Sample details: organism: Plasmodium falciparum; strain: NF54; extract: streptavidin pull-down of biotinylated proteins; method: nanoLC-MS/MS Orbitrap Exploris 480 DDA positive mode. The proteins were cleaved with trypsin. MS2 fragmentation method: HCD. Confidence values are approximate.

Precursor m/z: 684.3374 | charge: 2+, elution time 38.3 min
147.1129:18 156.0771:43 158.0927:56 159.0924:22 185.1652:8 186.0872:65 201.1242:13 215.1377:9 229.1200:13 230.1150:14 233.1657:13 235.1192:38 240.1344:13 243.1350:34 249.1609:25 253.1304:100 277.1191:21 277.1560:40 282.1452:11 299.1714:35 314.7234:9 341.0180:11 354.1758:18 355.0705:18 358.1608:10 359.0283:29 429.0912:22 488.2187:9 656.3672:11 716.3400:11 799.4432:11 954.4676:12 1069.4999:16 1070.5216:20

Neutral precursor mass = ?
1366.660 Da, i.e. (m/z − 1.00728) × 2.

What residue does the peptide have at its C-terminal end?
Histidine, H.

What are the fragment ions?
ion	m/z
y1	156.0771
y2	253.1304
y3	354.1758
y8	954.4676
y9	1069.4999
b2	186.0872
b3	299.1714
y2-H2O	235.1192
b3-NH3	282.1452
a2	158.0927
internal ID-CO	201.1242
internal LT	215.1377
internal ID	229.1200
internal EL	243.1350
internal IDE	358.1608
internal ELMN	488.2187

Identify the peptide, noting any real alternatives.
NAIDELMNLTPH
Confidence: 99%

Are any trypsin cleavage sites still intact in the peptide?
Zero.

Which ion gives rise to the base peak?
Assignment for m/z 253.1304: y2, i.e. the last 2 residues (PH), charge 1+.

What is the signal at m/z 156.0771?
The m/z 156.0771 peak is y1, meaning the last residue (H), charge 1+.

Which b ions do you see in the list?
b2 and b3.